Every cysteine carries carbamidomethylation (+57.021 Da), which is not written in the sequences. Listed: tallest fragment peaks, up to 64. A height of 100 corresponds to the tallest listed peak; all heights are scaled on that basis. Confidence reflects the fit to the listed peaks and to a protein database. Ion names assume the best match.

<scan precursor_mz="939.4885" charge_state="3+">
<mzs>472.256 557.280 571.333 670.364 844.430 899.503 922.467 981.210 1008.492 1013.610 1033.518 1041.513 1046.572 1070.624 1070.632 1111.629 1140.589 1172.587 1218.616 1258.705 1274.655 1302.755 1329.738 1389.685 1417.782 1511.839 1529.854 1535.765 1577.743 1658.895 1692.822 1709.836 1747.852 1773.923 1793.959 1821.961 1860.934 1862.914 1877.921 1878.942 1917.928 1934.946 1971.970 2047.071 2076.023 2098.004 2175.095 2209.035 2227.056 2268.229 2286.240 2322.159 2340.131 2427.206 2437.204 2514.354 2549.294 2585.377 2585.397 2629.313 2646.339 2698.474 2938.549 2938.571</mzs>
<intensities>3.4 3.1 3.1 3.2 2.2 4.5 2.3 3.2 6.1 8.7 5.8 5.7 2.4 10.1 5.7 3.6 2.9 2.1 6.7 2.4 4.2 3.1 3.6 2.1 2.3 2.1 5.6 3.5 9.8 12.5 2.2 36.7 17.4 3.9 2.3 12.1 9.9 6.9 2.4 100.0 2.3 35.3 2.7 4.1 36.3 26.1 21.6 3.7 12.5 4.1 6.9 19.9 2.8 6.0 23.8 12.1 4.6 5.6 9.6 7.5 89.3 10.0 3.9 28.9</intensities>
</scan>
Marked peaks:
| m/z | ion |
|---|---|
| 1033.518 | y10 |
| 1274.655 | y12 |
| 1389.685 | y13 |
| 1577.743 | y15 |
| 1747.852 | y17 |
| 1860.934 | y18 |
| 2076.023 | y20 |
| 2175.095 | y21 |
| 2322.159 | y22 |
| 1218.616 | y23^2 |
| 2549.294 | y24 |
| 2646.339 | y25 |
| 1971.970 | y19-NH3 |
| 2629.313 | y25-NH3 |
| 472.256 | internal PINF |
Match: GLPINFVSQLGLGMDIQGDDEKAIASK (confidence 90%)
Molecular formula: C123H202N32O41S
Monoisotopic mass: 2815.4426 Da
Precursor error: +0.4 ppm
Share of listed intensity explained: 34%
Cleavages seen: 12 of 26
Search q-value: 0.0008
From protein: Bifunctional lysine-specific demethylase and histidyl-hydroxylase (NEMVEDRAFT_v1g216486, A7SRW4)

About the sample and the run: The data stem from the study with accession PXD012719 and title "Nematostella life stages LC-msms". The sample under study is from Nematostella vectensis. Proteins were digested with trypsin. The instrument in this experiment was Q Exactive. These are deconvoluted peaks, so an ion of higher charge, the precursor included, can appear at its 1+ m/z.